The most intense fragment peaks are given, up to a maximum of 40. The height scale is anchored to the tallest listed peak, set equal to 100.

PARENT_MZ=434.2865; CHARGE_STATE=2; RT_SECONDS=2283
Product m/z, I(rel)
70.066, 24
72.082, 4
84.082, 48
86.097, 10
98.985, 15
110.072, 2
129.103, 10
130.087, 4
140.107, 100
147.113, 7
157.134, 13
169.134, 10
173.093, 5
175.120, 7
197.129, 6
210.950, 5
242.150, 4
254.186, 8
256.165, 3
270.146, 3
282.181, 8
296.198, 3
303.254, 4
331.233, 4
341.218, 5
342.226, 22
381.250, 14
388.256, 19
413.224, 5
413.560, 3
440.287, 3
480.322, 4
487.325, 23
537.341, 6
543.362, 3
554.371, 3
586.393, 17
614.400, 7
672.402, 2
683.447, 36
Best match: K(prop)PVVGK(prop)K 65% / (prop)-KPVVGK(prop)K 25%
Same sequence; the site is what is uncertain.
From protein: Large ribosomal subunit protein uL4 (RPL4, P36578)
Location: 375-381
Organism: Homo sapiens
Measured neutral mass: 866.558 Da
Marked peaks under the best match:
70.066	immonium P
72.082	immonium V
84.082	immonium K-NH3
129.103	y1-H2O
130.087	y1-NH3
147.113	y1
157.134	a1
169.134	internal-PV-CO
197.129	internal-PV
242.150	internal-GK(prop)
254.186	a2
256.165	internal-VVG
282.181	b2
296.198	internal-PVV
331.233	y2
341.218	internal-VGK(prop)
342.226	y6^2
381.250	b3
388.256	y3
440.287	internal-VVGK(prop)
480.322	b4
487.325	y4
537.341	b5
586.393	y5
683.447	y6

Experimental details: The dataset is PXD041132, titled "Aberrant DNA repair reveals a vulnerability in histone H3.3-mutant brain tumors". Sample origin: Homo sapiens. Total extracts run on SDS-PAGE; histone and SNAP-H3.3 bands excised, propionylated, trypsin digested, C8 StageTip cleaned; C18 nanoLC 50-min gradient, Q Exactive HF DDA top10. The sample: strain: U2OS; material: cells (histone gel bands from total extract). Cleavage enzyme: trypsin. Spectra from Q Exactive HF, fragmentation method HCD.